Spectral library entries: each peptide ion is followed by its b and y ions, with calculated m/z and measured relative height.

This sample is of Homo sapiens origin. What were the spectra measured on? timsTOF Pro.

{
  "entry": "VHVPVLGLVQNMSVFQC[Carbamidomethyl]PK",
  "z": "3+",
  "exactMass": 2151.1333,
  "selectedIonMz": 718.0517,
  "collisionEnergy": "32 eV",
  "mzs": [336.203,404.196,408.261,457.795,532.324,619.786,645.408,679.323,702.430,778.392,815.514,865.424,914.582,958.510,996.464,1042.641,1110.507,1156.684,1238.566,1287.724],
  "intensities": [84,6,100,96,95,95,66,47,78,77,62,60,30,75,50,37,60,43,45,30],
  "label": ["b3","y3","b8++","b9++","b5","y10++","b6","y5","b7","y6","b8","y7","b9","y17++","y8","b10","y9","b11","y10","b12"]
}

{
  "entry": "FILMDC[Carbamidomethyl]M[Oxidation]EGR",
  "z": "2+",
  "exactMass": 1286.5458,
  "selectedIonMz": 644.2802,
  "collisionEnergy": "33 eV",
  "mzs": [261.160,361.183,374.244,505.284,668.249,783.276,914.316,1027.401,1140.485],
  "intensities": [68,50,64,100,67,63,93,36,15],
  "label": ["b2","y3","b3","b4","y5","y6","y7","y8","y9"]
}

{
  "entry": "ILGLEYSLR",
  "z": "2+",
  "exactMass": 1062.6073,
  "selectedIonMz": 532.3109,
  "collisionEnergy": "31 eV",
  "mzs": [227.175,288.203,375.235,837.446,889.503,950.531],
  "intensities": [23,22,15,100,19,26],
  "label": ["b2","y2","y3","y7","b8","y8"]
}

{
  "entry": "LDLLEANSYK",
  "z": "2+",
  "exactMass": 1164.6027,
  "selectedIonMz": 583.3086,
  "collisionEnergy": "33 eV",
  "mzs": [229.118,342.202,397.208,511.251,711.331,824.415,937.499,1052.526],
  "intensities": [73,45,47,58,83,100,42,21],
  "label": ["b2","b3","y3","y4","y6","y7","y8","y9"]
}

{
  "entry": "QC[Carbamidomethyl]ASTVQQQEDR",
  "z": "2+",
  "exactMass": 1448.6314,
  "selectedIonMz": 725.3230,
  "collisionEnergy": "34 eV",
  "mzs": [289.096,290.146,419.188,547.247,647.282,675.306,803.364,902.433,1003.480,1090.512,1161.549],
  "intensities": [67,45,35,100,32,79,63,66,88,49,36],
  "label": ["b2","y2","y3","y4","b6","y5","y6","y7","y8","y9","y10"]
}

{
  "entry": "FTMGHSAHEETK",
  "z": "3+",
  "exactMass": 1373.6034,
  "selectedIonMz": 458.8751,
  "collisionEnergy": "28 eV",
  "mzs": [469.720,498.231,506.246,563.751,614.275,643.305,714.342,732.313,801.374,938.433,995.454,998.415],
  "intensities": [83,100,70,95,61,79,59,42,82,59,75,74],
  "label": ["y8++","y9++","y4","y10++","y11++","y5","y6","b7","y7","y8","y9","b9"]
}

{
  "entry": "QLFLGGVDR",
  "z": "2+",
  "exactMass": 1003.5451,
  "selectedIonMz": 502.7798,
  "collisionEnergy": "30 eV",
  "mzs": [290.146,389.214,389.218,446.236,503.257,559.324,616.341,616.345,763.410,876.494],
  "intensities": [5,21,25,17,100,10,89,44,74,20],
  "label": ["y2","y3","b3","y4","y5","b5","y6","b6","y7","y8"]
}

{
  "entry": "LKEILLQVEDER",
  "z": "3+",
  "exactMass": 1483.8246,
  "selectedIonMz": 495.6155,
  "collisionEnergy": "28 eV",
  "mzs": [304.162,371.229,419.188,469.308,484.313,548.231,597.397,647.299,710.481,775.358,838.540,888.442,1001.526,1243.653],
  "intensities": [59,58,41,50,29,67,28,100,61,71,16,23,22,16],
  "label": ["y2","b3","y3","b8++","b4","y4","b5","y5","b6","y6","b7","y7","y8","y10"]
}

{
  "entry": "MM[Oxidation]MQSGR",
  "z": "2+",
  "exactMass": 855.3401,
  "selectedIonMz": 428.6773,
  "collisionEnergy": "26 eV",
  "mzs": [232.140,319.172,447.231,578.271,725.307],
  "intensities": [7,70,78,100,56],
  "label": ["y2","y3","y4","y5","y6"]
}

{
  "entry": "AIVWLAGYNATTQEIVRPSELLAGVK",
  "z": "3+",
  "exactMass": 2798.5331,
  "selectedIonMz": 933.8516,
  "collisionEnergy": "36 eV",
  "mzs": [470.276,583.360,654.397,711.419,870.996,874.482,963.536,1073.579,1109.097,1165.639,1258.679],
  "intensities": [44,58,38,46,77,61,63,100,35,92,60],
  "label": ["b4","b5","b6","b7","y16++","b8","y18++","y20++","y21++","y22++","y23++"]
}

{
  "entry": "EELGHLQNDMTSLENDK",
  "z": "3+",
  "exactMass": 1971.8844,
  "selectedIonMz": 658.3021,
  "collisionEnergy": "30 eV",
  "mzs": [259.092,376.183,404.203,505.225,518.738,526.732,566.257,618.309,634.782,679.341,705.341,772.854,801.365,806.389,807.400,857.907,921.442,922.428,937.430,1036.469,1052.456,1167.510,1294.558],
  "intensities": [16,23,25,4,15,19,6,13,8,14,42,13,15,100,21,44,5,14,15,12,15,16,14],
  "label": ["b2","y3","b7++","y4","b9++","y9++","b5","y5","b11++","b6","y6","y13++","y14++","y7","b7","y15++","b8","y16++","y8","b9","y9","b10","y11"]
}

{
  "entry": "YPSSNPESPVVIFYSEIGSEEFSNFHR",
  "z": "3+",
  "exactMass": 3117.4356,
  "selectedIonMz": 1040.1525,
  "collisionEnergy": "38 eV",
  "mzs": [573.289,775.326,807.390,1058.479,1152.507,1209.528],
  "intensities": [100,67,97,91,76,60],
  "label": ["y4","b7","y6","b10","y9","y10"]
}

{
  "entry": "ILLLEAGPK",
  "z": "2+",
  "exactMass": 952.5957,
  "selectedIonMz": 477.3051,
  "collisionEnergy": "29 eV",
  "mzs": [244.166,301.187,340.259,372.224,501.267,614.351,727.435,840.519],
  "intensities": [12,25,28,49,24,26,100,31],
  "label": ["y2","y3","b3","y4","y5","y6","y7","y8"]
}